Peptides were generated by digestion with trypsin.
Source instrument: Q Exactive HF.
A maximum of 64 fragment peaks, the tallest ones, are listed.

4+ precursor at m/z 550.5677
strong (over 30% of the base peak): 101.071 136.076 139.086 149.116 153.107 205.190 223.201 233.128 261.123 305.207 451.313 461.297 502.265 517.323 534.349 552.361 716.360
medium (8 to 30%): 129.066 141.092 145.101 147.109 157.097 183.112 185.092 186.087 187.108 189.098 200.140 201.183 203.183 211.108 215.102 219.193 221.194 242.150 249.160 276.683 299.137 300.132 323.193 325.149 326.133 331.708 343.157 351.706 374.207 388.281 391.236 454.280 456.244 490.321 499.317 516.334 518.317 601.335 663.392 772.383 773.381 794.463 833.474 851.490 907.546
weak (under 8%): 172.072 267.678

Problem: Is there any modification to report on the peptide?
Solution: Yes, the peptide has an iTRAQ 8-plex tag on K2 and an iTRAQ 8-plex tag on K15.

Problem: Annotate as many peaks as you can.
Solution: 101.071 Imm-Q; 136.076 Imm-Y; 172.072 internal-GGG; 267.678 b2++; 276.683 y2++; 305.207 intact tag; 331.708 y3-H2O++; 343.157 internal-QVD; 451.313 y1; 454.280 b5++; 456.244 internal-IQVD; 516.334 b2-H2O; 517.323 b2-NH3; 534.349 b2; 552.361 y2; 663.392 y3-NH3; 794.463 b4; 833.474 y6-H2O; 851.490 y6; 907.546 b5

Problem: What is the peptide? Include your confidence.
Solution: {"TK[iTRAQ8plex]PYIQVDVGGGQTK[iTRAQ8plex]": 0.99}

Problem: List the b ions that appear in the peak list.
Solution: b2, b4 and b5.

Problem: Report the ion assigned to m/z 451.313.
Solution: m/z: 451.313 | Ion: y1 | Description: the last residue (K), charge 1+